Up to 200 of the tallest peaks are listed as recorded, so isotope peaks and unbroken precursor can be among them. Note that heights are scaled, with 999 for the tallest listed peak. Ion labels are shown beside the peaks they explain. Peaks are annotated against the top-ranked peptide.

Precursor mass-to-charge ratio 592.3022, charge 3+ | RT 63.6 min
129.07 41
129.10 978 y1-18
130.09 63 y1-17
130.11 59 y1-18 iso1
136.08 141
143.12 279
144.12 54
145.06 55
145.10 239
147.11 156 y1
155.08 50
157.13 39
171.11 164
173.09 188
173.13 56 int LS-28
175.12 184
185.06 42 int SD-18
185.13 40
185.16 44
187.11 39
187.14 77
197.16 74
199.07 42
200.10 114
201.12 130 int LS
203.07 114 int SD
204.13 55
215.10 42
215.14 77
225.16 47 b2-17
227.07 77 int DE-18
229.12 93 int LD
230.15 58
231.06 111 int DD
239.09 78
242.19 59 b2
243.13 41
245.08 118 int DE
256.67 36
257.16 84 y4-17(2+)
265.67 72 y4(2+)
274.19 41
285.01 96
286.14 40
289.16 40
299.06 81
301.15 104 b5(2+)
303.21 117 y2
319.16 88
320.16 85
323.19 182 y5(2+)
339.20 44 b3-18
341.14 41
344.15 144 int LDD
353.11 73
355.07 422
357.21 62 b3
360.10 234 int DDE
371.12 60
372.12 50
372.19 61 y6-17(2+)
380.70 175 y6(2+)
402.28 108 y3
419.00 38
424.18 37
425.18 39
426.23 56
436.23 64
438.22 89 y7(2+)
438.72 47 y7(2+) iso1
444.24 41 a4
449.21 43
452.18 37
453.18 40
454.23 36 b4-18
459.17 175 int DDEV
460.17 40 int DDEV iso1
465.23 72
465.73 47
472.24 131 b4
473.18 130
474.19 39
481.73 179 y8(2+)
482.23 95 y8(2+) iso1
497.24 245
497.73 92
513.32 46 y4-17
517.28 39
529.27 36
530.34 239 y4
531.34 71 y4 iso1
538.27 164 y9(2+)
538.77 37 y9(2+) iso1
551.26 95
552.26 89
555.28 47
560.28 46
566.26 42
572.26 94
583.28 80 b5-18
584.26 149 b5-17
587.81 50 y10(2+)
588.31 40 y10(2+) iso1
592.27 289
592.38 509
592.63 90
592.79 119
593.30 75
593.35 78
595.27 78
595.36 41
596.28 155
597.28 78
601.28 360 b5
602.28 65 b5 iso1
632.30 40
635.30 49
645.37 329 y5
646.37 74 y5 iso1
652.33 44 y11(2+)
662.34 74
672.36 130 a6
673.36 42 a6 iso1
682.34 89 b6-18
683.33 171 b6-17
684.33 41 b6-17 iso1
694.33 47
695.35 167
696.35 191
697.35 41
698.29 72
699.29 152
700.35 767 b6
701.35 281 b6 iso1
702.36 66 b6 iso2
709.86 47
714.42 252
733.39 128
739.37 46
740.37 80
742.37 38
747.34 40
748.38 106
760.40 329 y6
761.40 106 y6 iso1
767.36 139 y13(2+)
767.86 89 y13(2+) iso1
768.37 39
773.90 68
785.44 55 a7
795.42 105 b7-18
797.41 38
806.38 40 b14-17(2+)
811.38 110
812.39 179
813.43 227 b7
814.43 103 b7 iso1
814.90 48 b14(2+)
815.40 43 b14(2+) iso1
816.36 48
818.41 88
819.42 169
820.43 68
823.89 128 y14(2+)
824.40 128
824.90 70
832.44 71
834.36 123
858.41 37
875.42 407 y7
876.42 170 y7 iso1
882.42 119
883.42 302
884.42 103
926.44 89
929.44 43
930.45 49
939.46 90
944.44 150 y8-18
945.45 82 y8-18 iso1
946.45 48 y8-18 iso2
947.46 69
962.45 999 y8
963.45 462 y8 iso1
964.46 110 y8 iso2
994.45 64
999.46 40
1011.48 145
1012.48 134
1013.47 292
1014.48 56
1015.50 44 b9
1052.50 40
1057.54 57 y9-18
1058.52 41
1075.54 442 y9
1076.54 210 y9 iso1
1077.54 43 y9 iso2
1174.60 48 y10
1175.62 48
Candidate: KLDDEVLSDDDQVRK - good, 90%
Formula: C73H123N21O30
Theoretical neutral mass: 1773.8745 Da
Error: +5.8 ppm
Matched intensity: 53%
Observed mass: 1773.885 Da
Order not shown by the fragments: none
Probably co-isolated: TAQALM(+15.99)DFNR, charge 2, m/z 591.79; its peaks: b2 (173.09), y1 (175.12), y2 (289.16), y3 (436.23), y4 (551.26), y5 (698.29), y6 (811.38)

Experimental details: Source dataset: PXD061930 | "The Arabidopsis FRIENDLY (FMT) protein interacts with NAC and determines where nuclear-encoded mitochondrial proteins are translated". The material is from Arabidopsis thaliana. Sample conditions: material: seedlings; time: 8 days growth, 6 h biotin labelling; medium: liquid medium; extract: streptavidin-purified biotinylated proteins, on-bead trypsin digest. Protease for the digest: trypsin. The peptides were measured on Q Exactive Plus.